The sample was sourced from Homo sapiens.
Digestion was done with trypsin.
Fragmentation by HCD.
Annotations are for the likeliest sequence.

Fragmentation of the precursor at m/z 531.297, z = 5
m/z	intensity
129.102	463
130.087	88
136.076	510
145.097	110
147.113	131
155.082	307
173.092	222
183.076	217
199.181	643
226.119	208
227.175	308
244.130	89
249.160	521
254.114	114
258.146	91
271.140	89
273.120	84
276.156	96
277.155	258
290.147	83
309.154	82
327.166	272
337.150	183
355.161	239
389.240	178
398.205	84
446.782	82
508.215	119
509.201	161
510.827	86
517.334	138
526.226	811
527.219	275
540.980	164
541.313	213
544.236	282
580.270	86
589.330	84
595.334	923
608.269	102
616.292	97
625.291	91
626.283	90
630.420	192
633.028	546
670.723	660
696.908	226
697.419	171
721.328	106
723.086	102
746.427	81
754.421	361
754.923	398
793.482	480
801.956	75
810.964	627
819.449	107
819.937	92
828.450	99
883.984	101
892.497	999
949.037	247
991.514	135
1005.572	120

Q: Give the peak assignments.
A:
y1 +K: 147.113
y2 +E: 276.156
y3 +L: 389.240
y4 +K: 517.334
y5 +L: 630.420
y6 +Y: 793.482
y7++ +V: 446.782
y8++ +K: 510.827
y11++ +KED: 696.908
y12++ +D: 754.421
y13++ +L: 810.964
y13+++: 540.980
y14++ +Y: 892.497
y14+++: 595.334
y15++ +L: 949.037
y15+++: 633.028
y16++ +L: 1005.572
y16+++: 670.723
b6: 544.236
y1-H2O: 129.102
y1-NH3: 130.087
y2-H2O: 258.146
y13-H2O++: 801.956
y14-NH3++: 883.984
b2-H2O: 183.076
b3-H2O: 254.114
b4-H2O: 355.161
b6-H2O: 526.226
b7-H2O: 625.291
b7-NH3: 626.283
a2: 173.092
a3: 244.130
internal LL-CO: 199.181
internal LL: 227.175
internal LY-CO: 249.160
internal NGV: 271.140
internal TNG: 273.120
internal LY: 277.155
Y immonium: 136.076
y13+++ isotope: 541.313
y12++ isotope: 754.923

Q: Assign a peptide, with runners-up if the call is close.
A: EAATNGVLLYLDKEDKVYLKLEK
Match confidence: 99%
Close rivals: n/a

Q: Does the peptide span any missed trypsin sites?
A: 3, C-terminal to K13, K16 and K20.

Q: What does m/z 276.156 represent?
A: At m/z 276.156 the ion is y2, which denotes the last 2 residues (EK), charge 1+.